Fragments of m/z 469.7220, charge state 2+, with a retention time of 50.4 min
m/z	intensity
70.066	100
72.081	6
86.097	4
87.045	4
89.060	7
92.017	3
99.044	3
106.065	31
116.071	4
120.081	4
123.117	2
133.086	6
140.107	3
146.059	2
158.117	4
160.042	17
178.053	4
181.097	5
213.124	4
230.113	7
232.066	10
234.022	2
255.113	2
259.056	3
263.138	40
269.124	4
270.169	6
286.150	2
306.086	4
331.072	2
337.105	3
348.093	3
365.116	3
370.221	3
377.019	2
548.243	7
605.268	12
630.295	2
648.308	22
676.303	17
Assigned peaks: [(263.138, "y2"), (286.150, "b2"), (548.243, "b4"), (605.268, "b5"), (676.303, "b6"), (269.124, "b2-NH3"), (648.308, "a6"), (70.066, "immonium P"), (120.081, "immonium F")]
Best match: ERFDGAPF - 90%
Chemical formula: C43H59N11O13; Calculated monoisotopic mass: 937.4294 Da; Share of listed intensity explained: 56%; Backbone bonds with an ion: 4 of 7; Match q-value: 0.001; Protein's organism: Mycolicibacterium smegmatis; Order not shown by the fragments: E1-R2, F3-D4, P7-F8

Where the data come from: Source species: Mycolicibacterium smegmatis MC2 155. Protease for the digest: trypsin. The instrument in this experiment was Q Exactive.